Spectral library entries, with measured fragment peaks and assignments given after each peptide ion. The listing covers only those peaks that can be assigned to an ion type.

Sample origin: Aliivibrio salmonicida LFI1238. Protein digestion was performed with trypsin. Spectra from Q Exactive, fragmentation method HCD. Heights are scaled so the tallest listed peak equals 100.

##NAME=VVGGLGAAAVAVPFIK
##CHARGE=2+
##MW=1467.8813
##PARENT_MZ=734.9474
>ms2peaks
• [120.081,12] [F immonium]
• [129.102,18] [y1-H2O]
• [130.086,6] [y1-NH3]
• [147.113,11] [y1]
• [171.113,6] [int. GL]
• [171.149,68] [a2]
• [197.128,9] [int. VP]
• [199.144,26] [b2]
• [214.118,14] [int. VGG]
• [217.133,8] [int. PF-CO]
• [228.134,17] [int. GGL]
• [242.150,11] [int. LGA]
• [245.128,28] [int. PF]
• [260.197,17] [y2]
• [271.140,7] [int. GAAA]
• [285.155,7] [int. GGLG]
• [285.192,7] [a4]
• [313.187,23] [b4]
• [327.202,22] [int. VGGL]
• [358.212,14] [int. PFI]
• [504.318,100] [y4]
• [603.386,9] [y5]
• [674.423,13] [y6]
• [773.491,11] [y7]
• [844.528,12] [y8]
• [915.565,12] [y9]
• [1043.624,16] [y11]
How sure: 99%

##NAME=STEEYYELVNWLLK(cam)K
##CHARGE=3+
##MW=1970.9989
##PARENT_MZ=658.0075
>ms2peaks
• [136.076,100] [Y immonium]
• [147.113,22] [y1]
• [159.091,21] [W immonium]
• [161.092,40] [a2]
• [171.076,42] [b2-H2O]
• [189.087,37] [b2]
• [203.103,14] [int. TE-CO]
• [231.097,29] [int. TE]
• [241.082,16] [int. EE-H2O]
• [259.092,35] [int. EE]
• [265.118,23] [int. EY-CO]
• [293.113,46] [int. EY]
• [299.139,29] [int. YY-CO]
• [300.119,22] [b3-H2O]
• [327.134,16] [int. YY]
• [332.229,43] [y2]
• [414.213,17] [int. NWL]
• [445.313,33] [y3]
• [456.176,17] [int. EYY]
• [558.397,28] [y4]
• [744.476,19] [y5]
• [858.519,48] [y6]
• [957.588,28] [y7]
• [1070.672,22] [y8]
• [1199.717,18] [y9]
How sure: 85%

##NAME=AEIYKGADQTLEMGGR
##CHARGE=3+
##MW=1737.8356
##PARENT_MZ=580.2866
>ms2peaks
• [136.076,26] [Y immonium]
• [158.092,13] [y1-NH3]
• [173.092,69] [a2]
• [175.119,19] [y1]
• [187.144,13] [int. TL-CO]
• [201.087,74] [b2]
• [215.139,14] [int. TL]
• [243.134,9] [int. EI]
• [244.093,7] [int. DQ]
• [249.160,12] [int. IY-CO]
• [272.135,13] [y3-NH3]
• [277.154,5] [int. IY]
• [289.162,38] [y3]
• [292.165,15] [int. YK]
• [314.171,15] [b3]
• [372.187,6] [int. KGAD]
• [420.202,69] [y4]
• [531.234,19] [y5-H2O]
• [549.245,100] [y5]
• [631.811,13] [y12++]
• [662.328,39] [y6]
• [713.344,5] [y13++]
• [713.844,6] [y13++ iso1]
• [746.345,6] [y7-NH3]
• [763.376,22] [y7]
• [848.413,7] [b8]
• [874.410,8] [y8-NH3]
• [891.433,6] [y8]
• [1059.506,7] [b10-H2O]
• [1077.512,7] [b10]
• [1134.519,19] [y11]
How sure: 99%